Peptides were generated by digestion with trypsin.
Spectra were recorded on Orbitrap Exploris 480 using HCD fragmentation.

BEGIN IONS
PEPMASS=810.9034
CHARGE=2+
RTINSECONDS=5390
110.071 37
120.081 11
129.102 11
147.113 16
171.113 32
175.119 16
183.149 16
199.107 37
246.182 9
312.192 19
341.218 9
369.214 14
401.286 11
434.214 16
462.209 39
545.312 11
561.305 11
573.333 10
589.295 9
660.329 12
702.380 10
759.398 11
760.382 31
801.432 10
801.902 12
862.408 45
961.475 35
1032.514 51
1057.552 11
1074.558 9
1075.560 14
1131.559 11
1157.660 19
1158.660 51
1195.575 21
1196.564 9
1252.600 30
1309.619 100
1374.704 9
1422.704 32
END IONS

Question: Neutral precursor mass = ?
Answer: It comes to 1619.792 Da, via (m/z − 1.00728) × 2.

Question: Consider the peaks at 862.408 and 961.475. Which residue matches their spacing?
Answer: Subtraction gives 99.067, which matches the residue mass of valine (V) (99.068).

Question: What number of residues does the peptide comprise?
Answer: It has 15 residues.

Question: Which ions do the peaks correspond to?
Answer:
175.12 → y1+ +R
401.29 → y3+ +LI
573.33 → y5+ +GD
702.38 → y6+ +E
862.41 → y7+ +C(cam)
961.48 → y8+ +V
1032.51 → y9+ +A
1195.58 → y10+ +Y
1252.60 → y11+ +G
1309.62 → y12+ +G
1422.70 → y13+ +I
760.38 → y14++ +P
199.11 → b2+ +TP
312.19 → b3+ +I
369.21 → b4+ +G
589.30 → b6+ +GY
660.33 → b7+ +A
759.40 → b8+ +V
171.11 → a2+
341.22 → a4+
561.31 → a6+
801.90 → precursor-H2O++

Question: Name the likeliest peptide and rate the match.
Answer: TPIGGYAVC(cam)EGDLIR (firm)

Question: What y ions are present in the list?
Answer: y1, y3, y5, y6, y7, y8, y9, y10, y11, y12, y13 and y14.

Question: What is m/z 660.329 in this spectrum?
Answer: The ion b7+ gives the peak at m/z 660.329; it corresponds to the first 7 residues (TPIGGYA), charge 1+.

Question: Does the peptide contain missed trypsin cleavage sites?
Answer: Missed cleavages: none.

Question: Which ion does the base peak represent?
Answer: The ion y12+ accounts for m/z 1309.619: the last 12 residues (GGYAVCEGDLIR), charge 1+.